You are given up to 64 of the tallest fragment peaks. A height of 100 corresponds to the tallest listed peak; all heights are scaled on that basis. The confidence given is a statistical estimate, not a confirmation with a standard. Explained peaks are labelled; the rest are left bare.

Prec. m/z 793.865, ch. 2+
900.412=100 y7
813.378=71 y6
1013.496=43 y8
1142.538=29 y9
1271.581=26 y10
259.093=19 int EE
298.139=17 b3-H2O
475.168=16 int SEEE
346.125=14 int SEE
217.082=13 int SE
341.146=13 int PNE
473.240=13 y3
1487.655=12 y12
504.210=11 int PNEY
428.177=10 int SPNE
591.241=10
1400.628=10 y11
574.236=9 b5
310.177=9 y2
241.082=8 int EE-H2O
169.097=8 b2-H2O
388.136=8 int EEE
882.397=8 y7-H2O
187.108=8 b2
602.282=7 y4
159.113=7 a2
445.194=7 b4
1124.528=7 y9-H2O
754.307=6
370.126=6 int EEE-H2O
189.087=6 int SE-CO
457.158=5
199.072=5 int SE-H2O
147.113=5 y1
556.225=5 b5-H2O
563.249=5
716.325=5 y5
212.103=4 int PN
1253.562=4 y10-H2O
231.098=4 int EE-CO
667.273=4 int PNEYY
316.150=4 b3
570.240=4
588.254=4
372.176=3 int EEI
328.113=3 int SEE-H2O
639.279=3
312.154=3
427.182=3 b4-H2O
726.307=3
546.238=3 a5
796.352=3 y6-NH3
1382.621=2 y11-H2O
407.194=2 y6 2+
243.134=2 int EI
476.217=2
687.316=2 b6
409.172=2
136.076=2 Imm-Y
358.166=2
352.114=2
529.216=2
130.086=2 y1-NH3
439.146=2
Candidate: VSEEEISPNEYYK
P(correct): 99%
Formula: C70H103N15O27 | Monoisotopic mass: 1585.7148 Da | Explained intensity: 91% | Protein match: Lysine--tRNA ligase (LOC113493447, A0A7E5VG71) | Organism: Trichoplusia ni | Observed mass: 1585.715 Da

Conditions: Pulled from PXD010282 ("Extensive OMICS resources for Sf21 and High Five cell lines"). The study covers Spodoptera frugiperda and Trichoplusia ni. Conditions of this sample: strain: High Five; material: cells; extract: tryptic peptides, high pH reversed-phase prefractionated; method: MaxQuant Andromeda peak list, HCD FTMS. For digestion, trypsin was used. Fragment peaks have been charge-reduced to 1+ wherever their charge could be determined.